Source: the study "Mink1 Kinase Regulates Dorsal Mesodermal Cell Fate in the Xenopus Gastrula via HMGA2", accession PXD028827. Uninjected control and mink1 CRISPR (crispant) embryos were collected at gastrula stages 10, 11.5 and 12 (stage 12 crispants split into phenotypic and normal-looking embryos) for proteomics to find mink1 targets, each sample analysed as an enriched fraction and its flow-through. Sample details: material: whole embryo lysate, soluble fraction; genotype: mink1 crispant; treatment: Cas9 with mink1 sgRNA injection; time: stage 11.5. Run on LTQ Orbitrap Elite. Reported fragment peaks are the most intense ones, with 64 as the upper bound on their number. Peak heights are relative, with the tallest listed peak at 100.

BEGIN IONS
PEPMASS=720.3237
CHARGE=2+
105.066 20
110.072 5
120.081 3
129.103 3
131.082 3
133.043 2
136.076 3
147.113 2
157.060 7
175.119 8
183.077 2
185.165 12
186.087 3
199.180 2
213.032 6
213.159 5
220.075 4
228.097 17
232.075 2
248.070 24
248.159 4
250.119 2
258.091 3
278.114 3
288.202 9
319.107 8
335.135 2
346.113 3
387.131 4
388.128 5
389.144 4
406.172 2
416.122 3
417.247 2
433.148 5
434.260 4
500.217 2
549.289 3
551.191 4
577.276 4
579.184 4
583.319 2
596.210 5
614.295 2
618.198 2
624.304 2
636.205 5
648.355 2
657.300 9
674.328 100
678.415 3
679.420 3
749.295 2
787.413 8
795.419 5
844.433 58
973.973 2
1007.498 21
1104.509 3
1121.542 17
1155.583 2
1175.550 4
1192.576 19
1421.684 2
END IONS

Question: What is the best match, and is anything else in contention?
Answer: {"SC(+57.02)ANYGIPC(+57.02)ELR": "very strong, 99%"}

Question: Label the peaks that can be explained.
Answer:
imm(C(cam)): 133.043
imm(Y): 136.076
y1: 175.119
internal AN: 186.087
a2: 220.075
internal C(+57.02)A: 232.075
b2: 248.070
internal NY-CO: 250.119
internal PC(+57.02): 258.091
internal NY: 278.114
y2: 288.202
b3: 319.107
internal NYG: 335.135
internal C(+57.02)AN: 346.113
internal PC(+57.02)E: 387.131
internal ANYG: 406.172
b4-NH3: 416.122
y3: 417.247
b4: 433.148
internal IPC(+57.02)E: 500.217
y4: 577.276
b5-NH3: 579.184
b5: 596.210
b6-NH3: 636.205
y5-NH3: 657.300
y5: 674.328
b7-NH3: 749.295
y6: 787.413
y7: 844.433
y8: 1007.498
y9-NH3: 1104.509
y9: 1121.542
y10-NH3: 1175.550
y10: 1192.576

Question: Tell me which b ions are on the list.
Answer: b2, b3, b4 and b5.

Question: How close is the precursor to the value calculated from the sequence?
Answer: Calc. m/z 720.3239, error -0.3 ppm.

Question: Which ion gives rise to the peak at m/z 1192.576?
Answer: For m/z 1192.576, the assignment is y10: the last 10 residues (ANYGIPCELR), charge 1+.

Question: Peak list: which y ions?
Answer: y1, y2, y3, y4, y5, y6, y7, y8, y9 and y10.